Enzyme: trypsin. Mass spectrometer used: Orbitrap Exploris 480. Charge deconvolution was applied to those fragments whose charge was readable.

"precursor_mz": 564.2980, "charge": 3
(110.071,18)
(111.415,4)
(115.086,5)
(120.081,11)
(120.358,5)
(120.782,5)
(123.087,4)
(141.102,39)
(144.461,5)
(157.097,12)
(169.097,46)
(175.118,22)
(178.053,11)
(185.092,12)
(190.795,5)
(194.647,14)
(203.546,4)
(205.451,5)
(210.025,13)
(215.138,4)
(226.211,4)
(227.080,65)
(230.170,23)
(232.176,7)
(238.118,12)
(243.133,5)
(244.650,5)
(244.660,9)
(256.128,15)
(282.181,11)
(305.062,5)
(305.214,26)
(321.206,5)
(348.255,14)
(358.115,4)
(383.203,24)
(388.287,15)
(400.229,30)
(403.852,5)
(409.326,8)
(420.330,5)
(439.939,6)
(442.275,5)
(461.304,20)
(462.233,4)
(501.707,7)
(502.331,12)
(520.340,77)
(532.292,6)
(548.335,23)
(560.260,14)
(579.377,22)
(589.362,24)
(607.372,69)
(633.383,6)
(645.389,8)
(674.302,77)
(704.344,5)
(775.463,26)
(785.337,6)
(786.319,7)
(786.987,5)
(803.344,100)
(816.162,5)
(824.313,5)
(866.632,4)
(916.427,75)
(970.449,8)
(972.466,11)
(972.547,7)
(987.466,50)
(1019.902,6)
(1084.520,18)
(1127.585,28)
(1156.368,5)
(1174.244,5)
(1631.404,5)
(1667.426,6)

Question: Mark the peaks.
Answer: y1 +R = 175.118; y3 +PQ = 400.229; y4 +C[Carbamidomethyl] = 560.260; y5 +N = 674.302; y6 +E = 803.344; y7 +L = 916.427; y8 +A = 987.466; y9 +P = 1084.520; b2 +SK[TMTpro] = 520.340; b3 +S = 607.372; b5 +PA = 775.463; y3-NH3 = 383.203; y6-H2O = 785.337; y6-NH3 = 786.319; b2-H2O = 502.331; b3-H2O = 589.362; a3 = 579.377; internal PA-CO = 141.102; internal SP-CO = 157.097; internal PA = 169.097; internal SP = 185.092; internal LE-CO = 215.138; internal SPA-H2O = 238.118; internal LE = 243.133; internal SPA = 256.128; internal PAL = 282.181; intact tag = 305.214

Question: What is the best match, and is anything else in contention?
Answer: SK[TMTpro]SPALENC[Carbamidomethyl]PQR
Reliability: very high
Could also be: nothing close

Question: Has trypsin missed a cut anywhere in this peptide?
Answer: missed=1; after K2.